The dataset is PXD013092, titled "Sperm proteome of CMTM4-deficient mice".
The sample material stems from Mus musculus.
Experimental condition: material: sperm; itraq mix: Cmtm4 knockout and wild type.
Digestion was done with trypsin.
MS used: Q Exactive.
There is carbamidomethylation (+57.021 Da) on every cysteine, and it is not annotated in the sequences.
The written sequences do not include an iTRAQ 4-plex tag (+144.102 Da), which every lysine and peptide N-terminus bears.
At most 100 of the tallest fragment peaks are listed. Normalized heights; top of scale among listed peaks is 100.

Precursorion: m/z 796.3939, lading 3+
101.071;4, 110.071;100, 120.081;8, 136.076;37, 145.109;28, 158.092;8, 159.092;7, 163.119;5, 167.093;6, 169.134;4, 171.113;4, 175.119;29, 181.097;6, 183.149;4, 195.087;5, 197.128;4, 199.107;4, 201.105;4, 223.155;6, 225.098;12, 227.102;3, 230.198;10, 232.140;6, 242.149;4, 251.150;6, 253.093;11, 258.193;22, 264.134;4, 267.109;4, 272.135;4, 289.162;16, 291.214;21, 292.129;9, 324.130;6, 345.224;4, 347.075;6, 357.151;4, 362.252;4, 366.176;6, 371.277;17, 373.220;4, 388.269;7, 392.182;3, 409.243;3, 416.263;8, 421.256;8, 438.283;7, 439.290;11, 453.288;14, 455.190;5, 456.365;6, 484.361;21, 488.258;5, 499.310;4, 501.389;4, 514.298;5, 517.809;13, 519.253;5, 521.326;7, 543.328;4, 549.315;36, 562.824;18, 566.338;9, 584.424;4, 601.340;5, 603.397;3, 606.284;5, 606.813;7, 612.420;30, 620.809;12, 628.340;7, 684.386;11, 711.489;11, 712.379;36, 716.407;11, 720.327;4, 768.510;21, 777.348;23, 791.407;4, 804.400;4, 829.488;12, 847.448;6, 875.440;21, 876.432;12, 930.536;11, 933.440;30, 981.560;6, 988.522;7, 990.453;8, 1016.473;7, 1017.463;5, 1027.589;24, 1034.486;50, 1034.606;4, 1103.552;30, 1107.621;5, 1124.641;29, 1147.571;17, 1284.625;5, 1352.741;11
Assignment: LYQYYLDHLTGVGNSTEGGR
Reliability: 99%
Other possibilities: none
Mods: only the fixed ones; Chemical formula: C103[13C]3H159N28[15N]O34; Calculated mass: 2386.1675 Da; Mass error: -3.2 ppm; Matched intensity: 55%; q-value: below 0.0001; Protein: Transcriptional regulator ATRX (Atrx, Q61687); Location: 1831-1850; Measured neutral mass: 2386.160 Da; Residues whose order the peaks leave open: G11-V12, T16-E17
Ion assignments: 110.071 -> immonium H; 1034.486 -> y11; 136.076 -> immonium Y; 549.315 -> b3; 712.379 -> b4; 1103.552 -> b7; 933.440 -> y10; 175.119 -> y1; 145.109 -> tag ion; 777.348 -> y8; 258.193 -> b1; 875.440 -> b5; 1147.571 -> y12; 289.162 -> y3; 620.809 -> b8^2; 225.098 -> DH-CO internal; 253.093 -> DH internal; 684.386 -> a4; 230.198 -> a1; 292.129 -> YQ internal; 158.092 -> y1-NH3; 421.256 -> b2; 988.522 -> b6; 1016.473 -> y11-H2O; 223.155 -> HL-CO internal; 847.448 -> a5; 366.176 -> LDH internal; 232.140 -> y2; 251.150 -> HL internal; 1017.463 -> y11-NH3; 1284.625 -> y13; 519.253 -> y5; 455.190 -> YQY internal; 606.284 -> y6; 101.071 -> immonium Q; 272.135 -> y3-NH3; 264.134 -> YQ-CO internal; 720.327 -> y7; 392.182 -> YLD internal